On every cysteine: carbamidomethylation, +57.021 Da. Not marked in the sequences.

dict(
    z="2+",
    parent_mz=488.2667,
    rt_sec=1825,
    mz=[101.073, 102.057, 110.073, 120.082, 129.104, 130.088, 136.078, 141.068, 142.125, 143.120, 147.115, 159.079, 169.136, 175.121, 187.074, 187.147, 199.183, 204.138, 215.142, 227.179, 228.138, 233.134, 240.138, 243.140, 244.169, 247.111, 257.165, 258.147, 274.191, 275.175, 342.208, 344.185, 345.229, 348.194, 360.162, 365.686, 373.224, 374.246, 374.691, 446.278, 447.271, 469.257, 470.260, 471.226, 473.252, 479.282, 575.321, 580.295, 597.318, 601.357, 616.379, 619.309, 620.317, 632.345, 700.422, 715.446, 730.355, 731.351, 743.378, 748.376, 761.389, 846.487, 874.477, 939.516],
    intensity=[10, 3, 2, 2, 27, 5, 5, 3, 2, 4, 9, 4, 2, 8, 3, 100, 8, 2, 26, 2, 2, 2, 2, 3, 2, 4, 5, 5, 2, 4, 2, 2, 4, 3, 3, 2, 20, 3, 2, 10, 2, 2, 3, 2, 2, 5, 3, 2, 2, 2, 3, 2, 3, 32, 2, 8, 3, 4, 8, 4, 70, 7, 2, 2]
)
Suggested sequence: TLEGETAVR, 0.99
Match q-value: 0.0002; Protein's organism: Carnobacterium maltaromaticum
Assignments: 175.121 y1; 274.191 y2; 345.229 y3; 446.278 y4; 575.321 y5; 632.345 y6; 761.389 y7; 874.477 y8; 215.142 b2; 344.185 b3; 257.165 y2-NH3; 743.378 y7-H2O; 187.147 a2; 159.079 int. EG-CO; 187.074 int. EG; 102.057 imm E
Likely also present: KMVEIVQK (2+), giving 147.115 y1; 275.175 y2; 374.246 y3; 616.379 y5; 715.446 y6; 846.487 y7

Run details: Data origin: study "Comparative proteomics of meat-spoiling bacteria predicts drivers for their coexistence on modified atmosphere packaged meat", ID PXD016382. Conditions of this sample: material: bacterial cells; medium: meat simulation medium; time: exponential growth phase. Proteins were digested with trypsin. How were the spectra acquired? On Q Exactive HF-X, using HCD.